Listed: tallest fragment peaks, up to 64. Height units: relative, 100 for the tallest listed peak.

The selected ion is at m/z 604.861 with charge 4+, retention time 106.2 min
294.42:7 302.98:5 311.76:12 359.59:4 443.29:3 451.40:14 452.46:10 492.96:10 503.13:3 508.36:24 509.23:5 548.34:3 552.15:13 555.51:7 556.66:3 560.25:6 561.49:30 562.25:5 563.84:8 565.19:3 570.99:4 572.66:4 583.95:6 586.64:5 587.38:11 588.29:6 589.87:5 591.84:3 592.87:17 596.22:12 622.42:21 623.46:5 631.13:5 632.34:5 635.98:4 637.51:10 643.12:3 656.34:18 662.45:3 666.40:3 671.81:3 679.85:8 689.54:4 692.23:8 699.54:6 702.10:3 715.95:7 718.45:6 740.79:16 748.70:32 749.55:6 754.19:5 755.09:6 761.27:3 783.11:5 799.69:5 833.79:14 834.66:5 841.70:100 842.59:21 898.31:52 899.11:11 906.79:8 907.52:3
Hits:
#1 (tmtpro)-VVSVLTVLHQDWLNGK(tmtpro) (prob. 98%)
Molecular formula: C99[13C]14H184N24[15N]4O29; Calculated mass: 2415.4135 Da; Share of listed intensity explained: 40%; Cleavages seen: 6 of 15; Precursor neutral mass: 2415.415 Da; Residues the ladder does not order: V1-V4, L5-D11
Fragment matches:
| m/z | ion |
|---|---|
| 451.40 | y1 |
| 508.36 | y2 |
| 622.42 | y3 |
| 311.76 | y3^2+ |
| 689.54 | b4 |
| 748.70 | b11^2+ |
| 841.70 | b12^2+ |
| 898.31 | b13^2+ |
| 509.23 | y2 isotope |
| 623.46 | y3 isotope |

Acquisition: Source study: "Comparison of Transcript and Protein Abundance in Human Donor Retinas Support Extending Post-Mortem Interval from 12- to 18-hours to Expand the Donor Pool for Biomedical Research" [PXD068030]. Taxonomy: Homo sapiens. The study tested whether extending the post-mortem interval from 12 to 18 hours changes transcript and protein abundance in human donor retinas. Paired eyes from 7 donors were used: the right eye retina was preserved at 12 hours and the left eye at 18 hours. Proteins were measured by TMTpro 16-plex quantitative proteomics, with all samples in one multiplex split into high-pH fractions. Recorded for this sample: material: retina (macular punch inferior to fovea); mixed in multiplex: post-mortem interval 12 h and 18 h, 7 donors; fraction: high pH fraction 50% acetonitrile. The protease used was trypsin. Instrument: Orbitrap Eclipse (fragmentation by CID). Fragments were measured at unit resolution, so match them within 0.5 m/z.